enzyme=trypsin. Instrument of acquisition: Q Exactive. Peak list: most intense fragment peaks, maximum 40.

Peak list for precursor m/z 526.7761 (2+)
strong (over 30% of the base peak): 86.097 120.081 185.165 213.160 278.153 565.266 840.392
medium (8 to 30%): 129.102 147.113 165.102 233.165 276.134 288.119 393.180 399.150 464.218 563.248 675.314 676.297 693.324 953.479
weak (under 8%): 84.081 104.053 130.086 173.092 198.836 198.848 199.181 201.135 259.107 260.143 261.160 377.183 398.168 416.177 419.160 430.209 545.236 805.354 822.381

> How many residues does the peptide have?
Its length is 9 residues.

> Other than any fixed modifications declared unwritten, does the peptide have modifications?
No, nothing to report.

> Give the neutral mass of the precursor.
Using (m/z − 1.00728) × 2, the mass is 1051.538 Da.

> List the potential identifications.
VLFQTADMK 99%

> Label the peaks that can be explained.
84.081	imm. K-NH3
86.097	imm. L/I
104.053	imm. M
120.081	imm. F
129.102	y1-H2O
130.086	y1-NH3
147.113	y1
173.092	int TA
185.165	a2
213.160	b2
233.165	int LF-CO
260.143	y2-H2O
261.160	int LF
276.134	int FQ
278.153	y2
288.119	int TAD
377.183	int FQT
393.180	y3
416.177	int QTAD
419.160	int TADM
464.218	y4
565.266	y5
675.314	y6-H2O
676.297	y6-NH3
693.324	y6
822.381	y7-H2O
840.392	y7
953.479	y8